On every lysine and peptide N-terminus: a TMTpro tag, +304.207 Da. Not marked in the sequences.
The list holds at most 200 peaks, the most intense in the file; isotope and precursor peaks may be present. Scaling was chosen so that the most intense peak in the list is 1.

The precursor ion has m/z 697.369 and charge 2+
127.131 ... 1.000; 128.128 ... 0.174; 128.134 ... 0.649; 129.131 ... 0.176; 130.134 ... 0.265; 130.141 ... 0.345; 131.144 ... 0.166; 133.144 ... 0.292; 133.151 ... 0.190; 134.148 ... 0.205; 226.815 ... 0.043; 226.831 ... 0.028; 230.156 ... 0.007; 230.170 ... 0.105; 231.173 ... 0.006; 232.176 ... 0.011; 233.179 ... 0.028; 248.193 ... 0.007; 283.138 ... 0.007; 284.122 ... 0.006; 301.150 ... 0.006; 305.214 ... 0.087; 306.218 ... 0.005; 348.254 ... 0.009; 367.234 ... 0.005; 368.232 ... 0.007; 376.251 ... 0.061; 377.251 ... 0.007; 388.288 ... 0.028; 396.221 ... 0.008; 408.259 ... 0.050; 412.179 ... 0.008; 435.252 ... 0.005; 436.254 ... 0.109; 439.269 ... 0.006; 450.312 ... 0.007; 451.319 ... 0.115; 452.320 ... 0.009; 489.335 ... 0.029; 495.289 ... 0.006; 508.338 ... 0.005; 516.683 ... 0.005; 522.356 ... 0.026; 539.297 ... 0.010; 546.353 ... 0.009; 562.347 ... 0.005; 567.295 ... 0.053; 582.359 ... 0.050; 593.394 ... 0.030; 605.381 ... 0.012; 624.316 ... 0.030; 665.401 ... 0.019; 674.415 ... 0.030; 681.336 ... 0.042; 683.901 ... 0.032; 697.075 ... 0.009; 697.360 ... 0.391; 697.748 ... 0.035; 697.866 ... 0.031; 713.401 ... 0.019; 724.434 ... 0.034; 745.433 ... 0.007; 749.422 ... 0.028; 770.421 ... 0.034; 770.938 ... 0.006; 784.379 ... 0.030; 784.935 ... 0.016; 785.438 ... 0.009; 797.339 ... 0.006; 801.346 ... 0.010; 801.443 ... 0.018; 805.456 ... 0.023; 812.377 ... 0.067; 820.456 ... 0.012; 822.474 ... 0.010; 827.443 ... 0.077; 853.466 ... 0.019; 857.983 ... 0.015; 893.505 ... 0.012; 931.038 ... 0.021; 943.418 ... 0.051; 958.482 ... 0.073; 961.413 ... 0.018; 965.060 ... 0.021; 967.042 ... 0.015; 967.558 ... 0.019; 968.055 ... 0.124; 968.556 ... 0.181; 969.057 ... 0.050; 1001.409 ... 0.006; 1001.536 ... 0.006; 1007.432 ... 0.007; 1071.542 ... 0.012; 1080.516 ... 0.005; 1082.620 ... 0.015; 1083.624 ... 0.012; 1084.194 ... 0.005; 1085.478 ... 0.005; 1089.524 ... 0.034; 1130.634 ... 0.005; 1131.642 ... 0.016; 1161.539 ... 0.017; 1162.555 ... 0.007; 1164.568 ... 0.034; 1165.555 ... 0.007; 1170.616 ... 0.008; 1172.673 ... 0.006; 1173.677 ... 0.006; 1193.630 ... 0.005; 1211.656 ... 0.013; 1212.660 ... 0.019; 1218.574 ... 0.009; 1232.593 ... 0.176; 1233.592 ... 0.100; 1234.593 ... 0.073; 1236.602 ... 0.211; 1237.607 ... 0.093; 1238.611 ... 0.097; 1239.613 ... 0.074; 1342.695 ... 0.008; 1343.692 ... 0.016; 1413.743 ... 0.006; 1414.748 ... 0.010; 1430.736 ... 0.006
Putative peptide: MMGGMMK (99%)
Monoisotopic mass: 1392.7247 Da; Intensity explained: 60%; Neutral mass: 1392.723 Da; Residues whose order the peaks leave open: none
Fragment assignments: 451.319 y1 +K, 582.359 y2 +M, 713.401 y3 +M, 770.421 y4 +G, 827.443 y5 +G, 958.482 y6 +M, 436.254 b1 +M, 567.295 b2 +M, 624.316 b3 +G, 681.336 b4 +G, 812.377 b5 +M, 943.418 b6 +M, 408.259 a1, 539.297 a2, 784.379 a5, 305.214 cleaved tag, 127.131 tag reporter, 128.128 tag reporter, 128.134 tag reporter, 129.131 tag reporter, 130.134 tag reporter, 130.141 tag reporter, 131.144 tag reporter, 133.144 tag reporter, 133.151 tag reporter, 134.148 tag reporter, 306.218 cleaved tag 13C, 452.320 y1 13C
Likely also present: ALGQMKEMAAK (3+), giving 489.335 b2, 522.356 y2, 546.353 b3, 593.394 y3, 674.415 b4, 724.434 y4, 805.456 b5

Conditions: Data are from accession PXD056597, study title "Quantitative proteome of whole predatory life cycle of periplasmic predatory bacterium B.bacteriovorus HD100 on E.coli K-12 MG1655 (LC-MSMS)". The sample analysed here came from Bdellovibrio bacteriovorus HD100. Proteolysis: trypsin. Run on Orbitrap Fusion Lumos.